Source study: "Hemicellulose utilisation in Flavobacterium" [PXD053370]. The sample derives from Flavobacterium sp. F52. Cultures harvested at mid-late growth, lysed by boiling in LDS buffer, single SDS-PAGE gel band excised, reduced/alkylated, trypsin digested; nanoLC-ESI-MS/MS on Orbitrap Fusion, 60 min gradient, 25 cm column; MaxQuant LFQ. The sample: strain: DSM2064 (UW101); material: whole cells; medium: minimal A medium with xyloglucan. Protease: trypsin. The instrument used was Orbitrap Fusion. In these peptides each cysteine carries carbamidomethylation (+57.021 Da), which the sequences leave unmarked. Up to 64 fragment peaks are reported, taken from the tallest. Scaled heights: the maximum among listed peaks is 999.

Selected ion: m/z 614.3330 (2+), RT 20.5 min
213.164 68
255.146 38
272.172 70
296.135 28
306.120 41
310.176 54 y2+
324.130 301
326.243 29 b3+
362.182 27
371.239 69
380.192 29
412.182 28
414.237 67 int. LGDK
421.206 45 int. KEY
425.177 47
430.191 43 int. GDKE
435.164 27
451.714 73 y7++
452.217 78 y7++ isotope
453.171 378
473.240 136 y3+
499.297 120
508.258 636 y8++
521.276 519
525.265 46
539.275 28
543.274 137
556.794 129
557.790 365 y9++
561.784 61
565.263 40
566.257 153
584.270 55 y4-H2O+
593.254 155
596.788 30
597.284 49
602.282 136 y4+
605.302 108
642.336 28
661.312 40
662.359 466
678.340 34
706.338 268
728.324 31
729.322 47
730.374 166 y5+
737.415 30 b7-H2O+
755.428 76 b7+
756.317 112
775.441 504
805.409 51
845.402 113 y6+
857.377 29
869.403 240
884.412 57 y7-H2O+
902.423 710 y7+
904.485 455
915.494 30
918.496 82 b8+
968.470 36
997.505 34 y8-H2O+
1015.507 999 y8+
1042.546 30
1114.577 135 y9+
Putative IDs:
#1 IVLGDKEYYK | 99%
Modified residues: none | Theoretical neutral mass: 1226.6547 Da | Mass error: -2.6 ppm | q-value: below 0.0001 | Protein: Xylose isomerase (xylA, A0A444VT62) | Position in protein: 2-11 | Observed mass: 1226.651 Da | Stretches of unproven order: Y9-K10
Probable second peptide in the scan: DAHEIYQVPR [z=2] - y2+ at 272.172, b3+ at 324.130, y3+ at 371.239, b4+ at 453.171, y4+ at 499.297, b5+ at 566.257, y5+ at 662.359, b6+ at 729.322, y6+ at 775.441, b7+ at 857.377, y7+ at 904.485